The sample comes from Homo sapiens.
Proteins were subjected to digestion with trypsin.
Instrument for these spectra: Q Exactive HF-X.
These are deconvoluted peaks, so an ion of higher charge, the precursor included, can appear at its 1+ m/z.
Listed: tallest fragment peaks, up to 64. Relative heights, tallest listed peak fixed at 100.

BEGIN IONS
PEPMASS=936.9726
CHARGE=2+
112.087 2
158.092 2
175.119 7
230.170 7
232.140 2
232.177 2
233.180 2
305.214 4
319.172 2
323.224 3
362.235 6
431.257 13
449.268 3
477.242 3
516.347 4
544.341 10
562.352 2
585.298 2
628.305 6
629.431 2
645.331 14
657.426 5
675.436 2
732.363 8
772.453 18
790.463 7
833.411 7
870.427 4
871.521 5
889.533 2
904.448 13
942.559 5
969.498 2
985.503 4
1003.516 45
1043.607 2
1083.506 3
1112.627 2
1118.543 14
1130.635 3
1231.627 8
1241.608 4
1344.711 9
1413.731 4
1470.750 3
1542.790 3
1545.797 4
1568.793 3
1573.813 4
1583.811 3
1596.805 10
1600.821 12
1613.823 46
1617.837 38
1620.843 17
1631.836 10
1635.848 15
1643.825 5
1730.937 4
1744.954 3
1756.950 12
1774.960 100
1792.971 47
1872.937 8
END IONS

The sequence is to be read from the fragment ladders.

The 2+ precursor ion, m/z 936.9726, has neutral mass 1871.931 Da.

Take water plus a proton (19.018) as the start and read the y series from the C-terminus:
y1 175.119: +156.101 = R
y2 232.140: +57.021 = G
y3 319.172: +87.032 = S
y5 477.242: +158.070 = a gap that could be A + S, or G + T
y7 645.331: +168.089 = a gap that could be A + P
y8 732.363: +87.032 = S
y9 833.411: +101.048 = T
y10 904.448: +71.037 = A
y11 1003.516: +99.068 = V
y12 1118.543: +115.027 = D
y13 1231.627: +113.084 = L/I
y14 1344.711: +113.084 = L/I
Remaining mass between the last y ion and MH+: 528.23 = residues not identified by this step

b series from the N-terminal end, starting value H+ (1.007):
b1 362.235: +361.228 = G with the terminal +304.21
b? 870.427: +508.192 = residues not identified by this step
b? 969.498: +99.071 = V

Joining the ladders at b 362.235 and y 1344.711: 167.00 = S(+79.97)

Putting the steps together: [TMTpro]-GS[Phospho]LLDVATS[gap 168.089][gap 158.070]SGR. This is not a full sequence. L = Leu or Ile.

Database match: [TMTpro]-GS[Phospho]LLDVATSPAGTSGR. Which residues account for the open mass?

168.089 = PA (calculated 168.090)
158.070 = GT (calculated 158.069)
Peptide mass: 1871.931 Da (calculated).

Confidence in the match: almost certain
Assignments:
175.119: y1
232.140: y2
319.172: y3
477.242: y5
645.331: y7
732.363: y8
833.411: y9
904.448: y10
1003.516: y11
1118.543: y12
1231.627: y13
1344.711: y14
362.235: b1
870.427: b5
969.498: b6
158.092: y1-NH3
628.305: y7-NH3
985.503: y11-H2O
1413.731: y15-H3PO4
431.257: b2-H3PO4
544.341: b3-H3PO4
657.426: b4-H3PO4
772.453: b5-H3PO4
871.521: b6-H3PO4
942.559: b7-H3PO4
1043.607: b8-H3PO4
1130.635: b9-H3PO4
1872.937: p
112.087: R-NH3 immonium
305.214: intact tag